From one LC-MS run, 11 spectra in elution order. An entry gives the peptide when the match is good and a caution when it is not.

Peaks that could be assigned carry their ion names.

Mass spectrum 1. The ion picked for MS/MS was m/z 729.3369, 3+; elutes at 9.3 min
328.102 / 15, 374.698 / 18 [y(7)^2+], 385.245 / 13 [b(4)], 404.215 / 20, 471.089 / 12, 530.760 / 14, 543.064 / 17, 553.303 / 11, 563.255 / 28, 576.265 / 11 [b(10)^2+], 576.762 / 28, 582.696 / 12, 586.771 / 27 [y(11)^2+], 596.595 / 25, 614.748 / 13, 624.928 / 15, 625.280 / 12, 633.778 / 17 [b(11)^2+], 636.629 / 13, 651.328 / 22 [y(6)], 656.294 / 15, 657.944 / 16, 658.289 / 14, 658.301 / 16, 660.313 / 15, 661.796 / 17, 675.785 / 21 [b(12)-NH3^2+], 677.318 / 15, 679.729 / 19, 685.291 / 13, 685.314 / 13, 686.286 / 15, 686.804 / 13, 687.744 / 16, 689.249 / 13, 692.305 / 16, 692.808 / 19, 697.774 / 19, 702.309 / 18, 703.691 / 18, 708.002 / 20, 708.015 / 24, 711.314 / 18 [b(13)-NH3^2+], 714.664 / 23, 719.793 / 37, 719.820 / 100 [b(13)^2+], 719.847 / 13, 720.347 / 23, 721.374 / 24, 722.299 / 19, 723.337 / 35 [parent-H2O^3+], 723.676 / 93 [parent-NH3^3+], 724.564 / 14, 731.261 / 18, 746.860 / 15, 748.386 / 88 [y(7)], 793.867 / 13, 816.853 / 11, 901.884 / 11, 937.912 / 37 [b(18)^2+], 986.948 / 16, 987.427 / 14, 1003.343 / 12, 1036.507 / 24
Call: LTVASHEEM(ox)HN(deam)TAPPGQGHR (prob. 0.25)

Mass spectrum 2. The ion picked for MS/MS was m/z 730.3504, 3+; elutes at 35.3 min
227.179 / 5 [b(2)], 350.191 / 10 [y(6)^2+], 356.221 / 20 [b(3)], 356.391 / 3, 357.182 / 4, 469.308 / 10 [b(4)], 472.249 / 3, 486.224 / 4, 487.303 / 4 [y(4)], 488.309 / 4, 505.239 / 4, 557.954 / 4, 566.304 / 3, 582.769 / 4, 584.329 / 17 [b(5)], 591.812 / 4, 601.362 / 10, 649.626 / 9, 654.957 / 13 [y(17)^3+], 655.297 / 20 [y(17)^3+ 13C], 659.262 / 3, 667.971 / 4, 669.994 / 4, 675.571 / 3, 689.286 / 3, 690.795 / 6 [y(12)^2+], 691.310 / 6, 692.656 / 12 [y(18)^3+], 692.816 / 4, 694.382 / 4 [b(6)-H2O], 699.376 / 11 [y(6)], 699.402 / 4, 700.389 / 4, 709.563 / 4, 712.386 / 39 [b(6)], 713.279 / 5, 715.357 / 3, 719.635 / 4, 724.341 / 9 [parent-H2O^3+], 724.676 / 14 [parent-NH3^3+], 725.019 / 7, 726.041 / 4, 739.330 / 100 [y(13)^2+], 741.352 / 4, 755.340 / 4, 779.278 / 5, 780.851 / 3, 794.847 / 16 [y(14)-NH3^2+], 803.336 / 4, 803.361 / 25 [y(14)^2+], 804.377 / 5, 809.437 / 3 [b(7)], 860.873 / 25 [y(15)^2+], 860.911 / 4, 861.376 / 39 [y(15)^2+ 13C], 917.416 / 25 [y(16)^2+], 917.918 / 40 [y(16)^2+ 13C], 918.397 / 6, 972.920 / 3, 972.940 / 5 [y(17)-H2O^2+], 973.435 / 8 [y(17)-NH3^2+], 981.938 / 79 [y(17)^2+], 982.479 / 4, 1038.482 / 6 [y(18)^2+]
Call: LLELDQPPQDDE(-h2o)DPDSPKR (prob. 0.25) or LLELDQPPQD(-h2o)DEDPDSPKR (prob. 0.20) or LLELDQPPQDD(-h2o)EDPDSPKR (prob. 0.20) or LLELDQPPQDDED(-h2o)PDSPKR (prob. 0.20)

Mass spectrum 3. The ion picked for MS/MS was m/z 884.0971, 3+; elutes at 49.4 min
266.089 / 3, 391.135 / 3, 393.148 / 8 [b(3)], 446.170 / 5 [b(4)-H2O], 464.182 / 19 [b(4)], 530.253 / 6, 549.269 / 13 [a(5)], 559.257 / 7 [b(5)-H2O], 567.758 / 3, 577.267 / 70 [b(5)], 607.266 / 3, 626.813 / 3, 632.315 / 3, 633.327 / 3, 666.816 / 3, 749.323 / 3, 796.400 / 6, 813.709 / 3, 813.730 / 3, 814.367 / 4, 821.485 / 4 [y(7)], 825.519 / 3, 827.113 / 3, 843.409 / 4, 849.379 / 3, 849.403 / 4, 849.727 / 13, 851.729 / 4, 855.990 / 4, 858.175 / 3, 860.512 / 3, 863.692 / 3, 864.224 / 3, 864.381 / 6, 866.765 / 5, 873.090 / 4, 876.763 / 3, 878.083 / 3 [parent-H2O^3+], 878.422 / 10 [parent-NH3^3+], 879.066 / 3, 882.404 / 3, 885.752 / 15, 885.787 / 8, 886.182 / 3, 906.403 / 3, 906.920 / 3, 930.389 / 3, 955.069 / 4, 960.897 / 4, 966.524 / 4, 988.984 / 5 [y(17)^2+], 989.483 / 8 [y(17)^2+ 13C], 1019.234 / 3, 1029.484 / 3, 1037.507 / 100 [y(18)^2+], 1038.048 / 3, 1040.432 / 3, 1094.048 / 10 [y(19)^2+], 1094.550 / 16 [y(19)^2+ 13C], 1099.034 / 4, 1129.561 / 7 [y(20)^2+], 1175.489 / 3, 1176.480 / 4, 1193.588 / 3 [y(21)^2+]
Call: TM(diox)QALPYNTQGNSNNYLHLSVPR (prob. 0.40)

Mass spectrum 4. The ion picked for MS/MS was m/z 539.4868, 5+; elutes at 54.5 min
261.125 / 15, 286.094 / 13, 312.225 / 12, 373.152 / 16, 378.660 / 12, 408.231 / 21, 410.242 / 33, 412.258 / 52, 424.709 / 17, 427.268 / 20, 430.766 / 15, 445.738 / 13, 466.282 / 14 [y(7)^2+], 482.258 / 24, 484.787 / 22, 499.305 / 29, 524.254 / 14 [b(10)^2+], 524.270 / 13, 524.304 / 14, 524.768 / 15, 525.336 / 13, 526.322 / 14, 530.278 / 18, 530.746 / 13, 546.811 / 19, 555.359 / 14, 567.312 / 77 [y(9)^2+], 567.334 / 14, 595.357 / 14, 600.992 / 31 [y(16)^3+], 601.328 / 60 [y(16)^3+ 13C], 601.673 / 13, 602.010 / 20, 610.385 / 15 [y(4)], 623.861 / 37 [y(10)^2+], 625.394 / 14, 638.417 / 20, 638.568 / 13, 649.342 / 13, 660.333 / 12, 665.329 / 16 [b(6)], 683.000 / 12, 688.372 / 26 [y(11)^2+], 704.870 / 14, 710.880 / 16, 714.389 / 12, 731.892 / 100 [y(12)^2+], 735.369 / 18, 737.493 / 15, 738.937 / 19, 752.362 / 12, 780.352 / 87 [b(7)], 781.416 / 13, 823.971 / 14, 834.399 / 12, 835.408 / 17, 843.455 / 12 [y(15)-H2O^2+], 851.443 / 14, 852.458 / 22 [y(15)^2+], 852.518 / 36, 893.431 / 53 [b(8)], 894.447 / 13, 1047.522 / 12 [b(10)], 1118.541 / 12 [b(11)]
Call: AVEHLDDLPGALSELSDLHAH(cam)KLR (prob. 0.40) or AVEHLDDLPGALSELSDLHAHK(cam)LR (prob. 0.20) or AVEHLDDLPGALSELSDLH(cam)AHKLR (prob. 0.10)

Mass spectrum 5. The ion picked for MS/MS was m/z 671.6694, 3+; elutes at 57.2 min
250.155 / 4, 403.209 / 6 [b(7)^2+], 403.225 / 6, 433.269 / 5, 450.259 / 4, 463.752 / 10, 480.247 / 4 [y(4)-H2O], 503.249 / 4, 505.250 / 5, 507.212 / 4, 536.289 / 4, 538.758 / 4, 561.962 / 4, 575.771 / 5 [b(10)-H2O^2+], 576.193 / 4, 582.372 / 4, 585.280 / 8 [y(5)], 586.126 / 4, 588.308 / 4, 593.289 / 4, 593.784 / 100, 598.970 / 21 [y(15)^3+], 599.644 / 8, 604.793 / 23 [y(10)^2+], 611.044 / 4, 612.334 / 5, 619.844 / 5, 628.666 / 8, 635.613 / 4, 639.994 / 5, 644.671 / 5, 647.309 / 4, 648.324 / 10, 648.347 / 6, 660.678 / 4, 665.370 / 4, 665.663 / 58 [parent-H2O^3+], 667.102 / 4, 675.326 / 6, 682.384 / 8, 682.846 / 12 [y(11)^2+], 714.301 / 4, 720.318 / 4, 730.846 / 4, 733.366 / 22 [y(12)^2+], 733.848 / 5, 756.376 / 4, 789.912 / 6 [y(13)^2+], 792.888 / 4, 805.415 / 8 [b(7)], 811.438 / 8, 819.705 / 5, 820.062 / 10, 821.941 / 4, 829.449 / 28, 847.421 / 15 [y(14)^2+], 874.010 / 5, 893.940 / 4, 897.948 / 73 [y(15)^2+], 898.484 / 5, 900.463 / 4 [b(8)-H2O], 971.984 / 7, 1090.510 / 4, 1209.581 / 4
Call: AFTDLTRP(ox)YSLFSYSTK (prob. 0.35)

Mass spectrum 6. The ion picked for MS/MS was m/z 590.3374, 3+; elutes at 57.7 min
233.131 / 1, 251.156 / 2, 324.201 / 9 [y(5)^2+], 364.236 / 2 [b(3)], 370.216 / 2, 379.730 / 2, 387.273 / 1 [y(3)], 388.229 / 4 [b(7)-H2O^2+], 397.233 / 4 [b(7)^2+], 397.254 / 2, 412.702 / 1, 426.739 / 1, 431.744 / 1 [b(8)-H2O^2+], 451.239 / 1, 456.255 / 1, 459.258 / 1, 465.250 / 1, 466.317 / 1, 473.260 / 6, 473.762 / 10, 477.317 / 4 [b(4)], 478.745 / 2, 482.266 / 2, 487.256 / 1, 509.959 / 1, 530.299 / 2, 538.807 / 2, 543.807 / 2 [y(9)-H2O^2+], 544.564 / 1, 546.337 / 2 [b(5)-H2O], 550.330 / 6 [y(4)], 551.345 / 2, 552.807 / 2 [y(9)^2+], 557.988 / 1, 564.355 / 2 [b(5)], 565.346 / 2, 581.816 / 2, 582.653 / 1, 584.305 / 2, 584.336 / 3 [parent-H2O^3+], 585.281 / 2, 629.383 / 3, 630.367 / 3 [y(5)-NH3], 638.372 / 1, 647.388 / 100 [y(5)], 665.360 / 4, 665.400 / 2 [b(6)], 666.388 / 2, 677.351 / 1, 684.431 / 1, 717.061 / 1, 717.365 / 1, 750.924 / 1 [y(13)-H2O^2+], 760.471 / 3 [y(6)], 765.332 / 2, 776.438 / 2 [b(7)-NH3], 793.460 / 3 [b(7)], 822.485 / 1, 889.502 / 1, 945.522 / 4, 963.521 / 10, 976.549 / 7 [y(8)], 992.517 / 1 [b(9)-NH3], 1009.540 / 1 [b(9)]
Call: IHLISTQST(fo)IPYVLR (prob. 0.55) or IHLISTQS(fo)TIPYVLR (prob. 0.35)

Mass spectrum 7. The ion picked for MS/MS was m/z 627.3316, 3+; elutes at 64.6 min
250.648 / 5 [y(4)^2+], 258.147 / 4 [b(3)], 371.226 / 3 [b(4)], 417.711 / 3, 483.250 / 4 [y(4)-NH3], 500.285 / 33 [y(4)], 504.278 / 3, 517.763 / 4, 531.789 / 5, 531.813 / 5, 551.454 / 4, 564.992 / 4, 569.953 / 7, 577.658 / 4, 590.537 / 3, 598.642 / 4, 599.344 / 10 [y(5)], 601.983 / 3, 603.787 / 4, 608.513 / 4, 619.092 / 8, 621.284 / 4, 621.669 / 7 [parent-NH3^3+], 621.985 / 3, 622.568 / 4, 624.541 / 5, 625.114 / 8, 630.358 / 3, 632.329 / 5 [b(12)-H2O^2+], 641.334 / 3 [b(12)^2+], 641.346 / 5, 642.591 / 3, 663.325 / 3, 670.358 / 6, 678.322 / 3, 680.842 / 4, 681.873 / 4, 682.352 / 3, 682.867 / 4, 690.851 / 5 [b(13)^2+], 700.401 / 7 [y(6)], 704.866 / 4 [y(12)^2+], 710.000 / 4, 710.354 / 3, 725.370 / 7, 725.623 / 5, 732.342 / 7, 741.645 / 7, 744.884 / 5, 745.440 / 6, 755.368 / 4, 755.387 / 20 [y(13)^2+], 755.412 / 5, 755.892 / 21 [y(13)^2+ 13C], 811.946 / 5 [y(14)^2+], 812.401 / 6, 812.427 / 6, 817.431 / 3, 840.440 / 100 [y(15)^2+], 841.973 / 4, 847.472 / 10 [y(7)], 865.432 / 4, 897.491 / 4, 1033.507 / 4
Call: SLGLTD(-h2o)DHIVFTVPIDR (prob. 0.40) or SLGLTDD(-h2o)HIVFTVPIDR (prob. 0.40)

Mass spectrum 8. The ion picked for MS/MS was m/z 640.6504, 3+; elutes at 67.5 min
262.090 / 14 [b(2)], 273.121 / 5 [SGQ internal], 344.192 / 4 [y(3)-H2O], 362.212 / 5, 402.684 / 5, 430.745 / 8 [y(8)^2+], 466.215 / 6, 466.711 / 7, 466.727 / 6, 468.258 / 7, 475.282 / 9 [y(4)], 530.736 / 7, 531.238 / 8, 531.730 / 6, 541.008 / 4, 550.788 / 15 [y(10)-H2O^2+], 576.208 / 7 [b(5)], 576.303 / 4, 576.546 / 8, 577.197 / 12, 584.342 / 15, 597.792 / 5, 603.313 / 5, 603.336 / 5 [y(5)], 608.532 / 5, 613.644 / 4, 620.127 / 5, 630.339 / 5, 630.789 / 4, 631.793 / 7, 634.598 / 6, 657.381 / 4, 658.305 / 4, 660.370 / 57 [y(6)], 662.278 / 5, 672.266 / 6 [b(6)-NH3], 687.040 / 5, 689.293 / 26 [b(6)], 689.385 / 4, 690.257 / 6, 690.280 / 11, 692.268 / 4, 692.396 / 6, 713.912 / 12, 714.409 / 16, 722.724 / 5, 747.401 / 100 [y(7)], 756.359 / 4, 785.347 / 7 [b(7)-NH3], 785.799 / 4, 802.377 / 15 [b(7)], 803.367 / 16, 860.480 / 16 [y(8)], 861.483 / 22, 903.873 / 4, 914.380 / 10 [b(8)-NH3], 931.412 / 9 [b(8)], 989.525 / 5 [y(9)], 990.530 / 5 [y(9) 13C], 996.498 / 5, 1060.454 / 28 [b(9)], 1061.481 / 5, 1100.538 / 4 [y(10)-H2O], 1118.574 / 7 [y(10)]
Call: NM(ox)ADQIIQ(deam)EISGQIQSK (prob. 0.98)

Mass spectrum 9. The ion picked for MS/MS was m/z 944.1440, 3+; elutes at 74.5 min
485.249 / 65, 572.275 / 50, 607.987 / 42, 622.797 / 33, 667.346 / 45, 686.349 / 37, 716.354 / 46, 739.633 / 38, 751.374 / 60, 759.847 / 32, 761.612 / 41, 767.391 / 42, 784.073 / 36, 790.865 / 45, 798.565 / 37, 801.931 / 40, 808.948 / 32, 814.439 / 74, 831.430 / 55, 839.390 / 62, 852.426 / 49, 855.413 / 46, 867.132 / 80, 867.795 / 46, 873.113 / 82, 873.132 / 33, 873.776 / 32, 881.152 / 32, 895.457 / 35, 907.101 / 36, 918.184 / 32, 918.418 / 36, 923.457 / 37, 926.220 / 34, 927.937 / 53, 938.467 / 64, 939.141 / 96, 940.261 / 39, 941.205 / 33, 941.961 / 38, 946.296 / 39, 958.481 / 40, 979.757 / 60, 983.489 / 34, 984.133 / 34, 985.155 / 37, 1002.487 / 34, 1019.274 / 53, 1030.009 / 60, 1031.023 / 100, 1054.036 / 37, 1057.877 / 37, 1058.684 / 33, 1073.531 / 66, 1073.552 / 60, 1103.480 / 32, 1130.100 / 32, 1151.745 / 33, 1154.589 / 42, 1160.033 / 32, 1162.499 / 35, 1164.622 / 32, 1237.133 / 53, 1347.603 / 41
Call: none found

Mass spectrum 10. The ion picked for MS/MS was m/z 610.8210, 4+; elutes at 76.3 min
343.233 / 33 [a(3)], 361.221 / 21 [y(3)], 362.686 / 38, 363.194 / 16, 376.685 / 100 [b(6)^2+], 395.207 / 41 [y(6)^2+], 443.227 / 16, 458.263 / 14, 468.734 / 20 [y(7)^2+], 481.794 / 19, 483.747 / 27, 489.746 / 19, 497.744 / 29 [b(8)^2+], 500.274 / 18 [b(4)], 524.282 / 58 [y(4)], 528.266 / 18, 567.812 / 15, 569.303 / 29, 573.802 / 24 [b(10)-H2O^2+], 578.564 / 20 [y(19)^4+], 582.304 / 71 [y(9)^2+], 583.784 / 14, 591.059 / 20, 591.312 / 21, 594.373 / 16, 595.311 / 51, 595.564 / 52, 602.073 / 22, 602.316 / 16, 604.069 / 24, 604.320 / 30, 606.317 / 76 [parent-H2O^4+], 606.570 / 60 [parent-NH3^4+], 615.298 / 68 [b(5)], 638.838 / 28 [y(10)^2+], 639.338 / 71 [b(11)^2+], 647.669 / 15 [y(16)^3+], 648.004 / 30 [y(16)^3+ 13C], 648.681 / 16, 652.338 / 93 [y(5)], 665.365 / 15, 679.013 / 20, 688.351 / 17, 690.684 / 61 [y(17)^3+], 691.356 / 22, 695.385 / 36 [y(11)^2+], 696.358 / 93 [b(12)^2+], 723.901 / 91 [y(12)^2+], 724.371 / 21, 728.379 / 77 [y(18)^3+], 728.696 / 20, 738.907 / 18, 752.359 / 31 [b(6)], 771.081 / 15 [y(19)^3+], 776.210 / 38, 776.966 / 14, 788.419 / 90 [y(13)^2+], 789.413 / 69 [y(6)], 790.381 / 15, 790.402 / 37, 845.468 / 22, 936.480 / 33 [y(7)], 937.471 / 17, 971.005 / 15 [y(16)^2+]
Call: T(fo)KLEDHLEGIINIFHQYSVR (prob. 0.70) or (fo)-TKLEDHLEGIINIFHQYSVR (prob. 0.15)

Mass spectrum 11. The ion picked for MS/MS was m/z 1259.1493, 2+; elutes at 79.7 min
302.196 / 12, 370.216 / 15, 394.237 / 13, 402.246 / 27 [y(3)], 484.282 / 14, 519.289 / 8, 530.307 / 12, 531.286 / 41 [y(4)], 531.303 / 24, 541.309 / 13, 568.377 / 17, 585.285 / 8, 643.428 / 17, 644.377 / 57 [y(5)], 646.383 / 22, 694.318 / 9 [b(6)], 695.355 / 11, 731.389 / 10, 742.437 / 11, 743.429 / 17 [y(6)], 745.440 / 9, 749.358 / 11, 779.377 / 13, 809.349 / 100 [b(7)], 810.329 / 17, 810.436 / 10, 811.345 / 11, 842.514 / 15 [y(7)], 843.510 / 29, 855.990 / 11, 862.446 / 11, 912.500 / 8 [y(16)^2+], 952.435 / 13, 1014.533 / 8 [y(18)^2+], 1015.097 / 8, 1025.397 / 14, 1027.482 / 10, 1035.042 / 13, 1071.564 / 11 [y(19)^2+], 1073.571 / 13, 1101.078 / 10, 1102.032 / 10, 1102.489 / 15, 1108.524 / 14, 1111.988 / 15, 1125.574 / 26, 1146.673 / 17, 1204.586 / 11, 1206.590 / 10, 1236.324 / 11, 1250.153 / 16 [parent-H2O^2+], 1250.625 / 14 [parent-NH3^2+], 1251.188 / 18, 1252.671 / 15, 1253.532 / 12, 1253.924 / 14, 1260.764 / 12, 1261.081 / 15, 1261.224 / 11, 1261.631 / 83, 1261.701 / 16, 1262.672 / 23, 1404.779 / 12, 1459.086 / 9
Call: VFENGFDPLSLQNDVVVLQ(deam)LNR (prob. 0.80)

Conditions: The sample under study is from Bos taurus. Conditions of this sample: material: feces; setting: rewilded free-ranging herd, forest and coastal foraging; extract: microbial cell protein, in-gel tryptic digest. Enzyme: trypsin. Mass spectrometer: timsTOF Pro.